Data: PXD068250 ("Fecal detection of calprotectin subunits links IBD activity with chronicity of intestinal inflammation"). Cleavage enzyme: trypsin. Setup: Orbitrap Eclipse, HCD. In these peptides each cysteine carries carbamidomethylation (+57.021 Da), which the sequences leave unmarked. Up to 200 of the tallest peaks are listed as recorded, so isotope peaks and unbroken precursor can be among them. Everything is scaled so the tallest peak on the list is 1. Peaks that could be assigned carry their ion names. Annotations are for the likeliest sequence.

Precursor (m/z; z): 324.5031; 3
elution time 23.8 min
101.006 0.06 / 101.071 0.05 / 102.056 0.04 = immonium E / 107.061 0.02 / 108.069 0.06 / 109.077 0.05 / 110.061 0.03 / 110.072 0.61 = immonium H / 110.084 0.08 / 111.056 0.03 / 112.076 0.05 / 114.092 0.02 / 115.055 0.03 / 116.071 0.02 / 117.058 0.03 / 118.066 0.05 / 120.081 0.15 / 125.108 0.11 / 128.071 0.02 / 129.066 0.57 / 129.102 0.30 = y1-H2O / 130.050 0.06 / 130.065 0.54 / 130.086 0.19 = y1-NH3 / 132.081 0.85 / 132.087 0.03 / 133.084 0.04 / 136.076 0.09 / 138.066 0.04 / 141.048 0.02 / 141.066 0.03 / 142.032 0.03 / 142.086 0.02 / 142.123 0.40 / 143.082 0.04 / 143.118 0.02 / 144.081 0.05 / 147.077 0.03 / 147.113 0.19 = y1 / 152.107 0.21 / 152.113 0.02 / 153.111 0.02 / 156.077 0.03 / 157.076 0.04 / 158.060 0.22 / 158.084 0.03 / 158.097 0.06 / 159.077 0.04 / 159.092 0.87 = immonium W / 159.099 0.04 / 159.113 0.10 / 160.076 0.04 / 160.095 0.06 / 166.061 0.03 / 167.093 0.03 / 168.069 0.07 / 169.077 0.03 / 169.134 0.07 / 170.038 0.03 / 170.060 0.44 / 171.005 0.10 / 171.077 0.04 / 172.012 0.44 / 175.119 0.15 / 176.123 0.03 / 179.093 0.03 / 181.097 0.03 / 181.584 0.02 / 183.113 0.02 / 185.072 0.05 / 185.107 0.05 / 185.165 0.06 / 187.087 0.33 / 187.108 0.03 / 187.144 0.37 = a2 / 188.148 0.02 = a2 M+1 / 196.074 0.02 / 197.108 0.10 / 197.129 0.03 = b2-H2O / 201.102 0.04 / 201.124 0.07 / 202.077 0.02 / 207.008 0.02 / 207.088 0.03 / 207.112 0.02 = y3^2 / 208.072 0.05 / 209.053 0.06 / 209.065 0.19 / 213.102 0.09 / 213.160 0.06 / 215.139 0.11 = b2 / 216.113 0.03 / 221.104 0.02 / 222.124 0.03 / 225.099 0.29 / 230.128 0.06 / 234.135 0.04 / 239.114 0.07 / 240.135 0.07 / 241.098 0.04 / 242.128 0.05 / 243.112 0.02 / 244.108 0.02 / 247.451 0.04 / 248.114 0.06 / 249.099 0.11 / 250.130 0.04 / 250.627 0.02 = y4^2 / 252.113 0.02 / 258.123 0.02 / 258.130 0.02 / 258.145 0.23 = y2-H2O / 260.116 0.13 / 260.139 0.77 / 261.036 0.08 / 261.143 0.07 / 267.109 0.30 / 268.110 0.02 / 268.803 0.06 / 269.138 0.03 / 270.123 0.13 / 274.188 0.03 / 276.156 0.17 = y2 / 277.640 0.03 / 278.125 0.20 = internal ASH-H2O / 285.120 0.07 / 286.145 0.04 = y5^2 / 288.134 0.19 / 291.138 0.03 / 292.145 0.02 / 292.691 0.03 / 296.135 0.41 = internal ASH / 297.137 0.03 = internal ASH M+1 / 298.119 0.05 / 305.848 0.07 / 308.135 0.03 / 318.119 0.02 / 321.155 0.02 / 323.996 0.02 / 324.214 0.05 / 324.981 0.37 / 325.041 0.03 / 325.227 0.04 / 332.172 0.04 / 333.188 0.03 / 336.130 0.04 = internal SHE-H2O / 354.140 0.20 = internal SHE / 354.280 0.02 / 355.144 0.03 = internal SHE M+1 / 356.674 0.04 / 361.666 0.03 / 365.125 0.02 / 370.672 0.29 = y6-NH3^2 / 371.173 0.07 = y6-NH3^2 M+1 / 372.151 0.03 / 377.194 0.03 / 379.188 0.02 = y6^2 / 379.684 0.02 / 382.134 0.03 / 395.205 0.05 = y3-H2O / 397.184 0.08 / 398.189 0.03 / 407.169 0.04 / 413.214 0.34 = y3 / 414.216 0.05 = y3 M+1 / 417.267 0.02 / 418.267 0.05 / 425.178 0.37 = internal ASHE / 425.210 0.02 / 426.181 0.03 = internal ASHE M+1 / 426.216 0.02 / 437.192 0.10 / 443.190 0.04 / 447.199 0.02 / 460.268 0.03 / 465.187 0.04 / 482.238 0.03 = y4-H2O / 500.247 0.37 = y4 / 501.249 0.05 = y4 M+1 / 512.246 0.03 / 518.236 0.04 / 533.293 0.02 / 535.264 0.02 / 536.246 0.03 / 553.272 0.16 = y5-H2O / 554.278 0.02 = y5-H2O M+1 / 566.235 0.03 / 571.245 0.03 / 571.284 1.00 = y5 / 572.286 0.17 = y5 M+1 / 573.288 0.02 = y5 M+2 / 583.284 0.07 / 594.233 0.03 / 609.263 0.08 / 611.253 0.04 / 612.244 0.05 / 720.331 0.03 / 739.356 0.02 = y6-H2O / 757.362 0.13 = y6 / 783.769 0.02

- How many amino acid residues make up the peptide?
  Number of residues: 8.

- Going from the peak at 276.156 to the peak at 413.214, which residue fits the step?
  With a residue mass of 137.059, histidine (H) matches the gap of 137.058.

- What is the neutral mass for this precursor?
  Computed: 970.487 Da. Method: (m/z − 1.00728) × 3.

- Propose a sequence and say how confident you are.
  LTWASHEK
Estimated probability: 0.99
Alternatives: none found

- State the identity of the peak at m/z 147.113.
  m/z 147.113 represents y1, namely the last residue (K), charge 1+.

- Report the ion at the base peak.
  m/z 571.284, ion y5, the last 5 residues (ASHEK), charge 1+.

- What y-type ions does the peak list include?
  y1, y2, y3, y4, y5 and y6.

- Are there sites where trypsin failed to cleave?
  No site was missed.